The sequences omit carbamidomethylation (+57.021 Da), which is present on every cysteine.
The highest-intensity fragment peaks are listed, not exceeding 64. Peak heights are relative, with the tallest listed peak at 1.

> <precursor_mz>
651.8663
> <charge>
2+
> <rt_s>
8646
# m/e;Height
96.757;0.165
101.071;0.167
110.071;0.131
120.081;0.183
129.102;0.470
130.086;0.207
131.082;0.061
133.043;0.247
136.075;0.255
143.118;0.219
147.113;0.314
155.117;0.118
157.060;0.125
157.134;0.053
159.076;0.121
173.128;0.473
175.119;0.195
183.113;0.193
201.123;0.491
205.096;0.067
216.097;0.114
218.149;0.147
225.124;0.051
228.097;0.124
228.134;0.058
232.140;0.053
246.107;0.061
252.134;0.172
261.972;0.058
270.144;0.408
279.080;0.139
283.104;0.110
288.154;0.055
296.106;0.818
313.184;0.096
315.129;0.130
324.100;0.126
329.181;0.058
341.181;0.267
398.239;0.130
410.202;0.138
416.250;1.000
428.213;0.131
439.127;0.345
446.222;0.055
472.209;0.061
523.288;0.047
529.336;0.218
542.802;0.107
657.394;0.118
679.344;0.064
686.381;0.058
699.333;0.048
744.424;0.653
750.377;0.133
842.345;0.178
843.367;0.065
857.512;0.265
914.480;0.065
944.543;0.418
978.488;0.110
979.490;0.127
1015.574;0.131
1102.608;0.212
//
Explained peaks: 147.113 -> y1+, 218.149 -> y2+, 416.250 -> y4+, 529.336 -> y5+, 657.394 -> y6+, 744.424 -> y7+, 857.512 -> y8+, 944.543 -> y9+, 1015.574 -> y10+, 1102.608 -> y11+, 201.123 -> b2+, 288.154 -> b3+, 446.222 -> b5+, 129.102 -> y1-H2O+, 130.086 -> y1-NH3+, 398.239 -> y4-H2O+, 542.802 -> y11-H2O++, 183.113 -> b2-H2O+, 270.144 -> b3-H2O+, 341.181 -> b4-H2O+, 428.213 -> b5-H2O+, 173.128 -> a2+, 131.082 -> int SA-CO, 159.076 -> int SA, 216.097 -> int SQ, 228.097 -> int SSA-H2O, 246.107 -> int SSA, 329.181 -> int LSQ, 101.071 -> imm Q
Top candidate: LSSASLSQLPTAK
Confidence in the match: 0.99
Mods: none | Residues the ladder does not order: L1-S2, P10-T11

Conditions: The sample originates from Trichoplax sp. H2. Recorded for this sample: material: whole animals. Proteolysis: trypsin. The fragmentation method was HCD, and the measurements were made on Q Exactive.